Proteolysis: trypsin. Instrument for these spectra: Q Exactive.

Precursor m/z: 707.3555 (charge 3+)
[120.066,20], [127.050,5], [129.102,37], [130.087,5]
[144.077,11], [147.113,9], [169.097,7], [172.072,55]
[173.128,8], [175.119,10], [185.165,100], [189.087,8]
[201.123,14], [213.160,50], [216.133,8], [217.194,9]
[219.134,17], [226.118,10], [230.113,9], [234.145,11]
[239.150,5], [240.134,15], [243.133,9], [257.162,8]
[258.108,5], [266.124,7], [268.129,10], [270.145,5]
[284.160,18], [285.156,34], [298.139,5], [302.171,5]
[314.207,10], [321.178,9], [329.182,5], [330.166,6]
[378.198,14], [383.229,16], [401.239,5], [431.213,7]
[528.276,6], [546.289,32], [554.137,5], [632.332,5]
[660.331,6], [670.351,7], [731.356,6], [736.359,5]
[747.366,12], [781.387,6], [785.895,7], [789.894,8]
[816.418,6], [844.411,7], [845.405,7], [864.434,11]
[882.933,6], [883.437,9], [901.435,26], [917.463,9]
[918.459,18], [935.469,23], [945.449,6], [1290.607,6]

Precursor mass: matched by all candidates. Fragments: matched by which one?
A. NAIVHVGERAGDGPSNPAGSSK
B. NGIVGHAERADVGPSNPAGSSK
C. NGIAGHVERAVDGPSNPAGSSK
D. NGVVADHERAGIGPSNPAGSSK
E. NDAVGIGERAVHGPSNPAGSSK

C, i.e. NGIAGHVERAVDGPSNPAGSSK. Count the b and y ions that match: 9 for A, 13 for B, 15 for C, 10 for D and 9 for E.

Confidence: very strong
Fragment annotation: y1 at 147.11; y2 at 234.15; y3 at 321.18; y4 at 378.20; y6 at 546.29; y7 at 660.33; y8 at 747.37; y9 at 844.41; y10 at 901.44; y15 2+ at 736.36; y16 2+ at 785.90; y18 2+ at 882.93; y19 2+ at 918.46; b2 at 172.07; b3 at 285.16; y1-H2O at 129.10; y1-NH3 at 130.09; y2-H2O at 216.13; y6-H2O at 528.28; b3-NH3 at 268.13; b9-NH3 at 917.46; a2 at 144.08; a3 at 257.16; int. PAG at 226.12; int. AGH at 266.12; y18 2+ iso1 at 883.44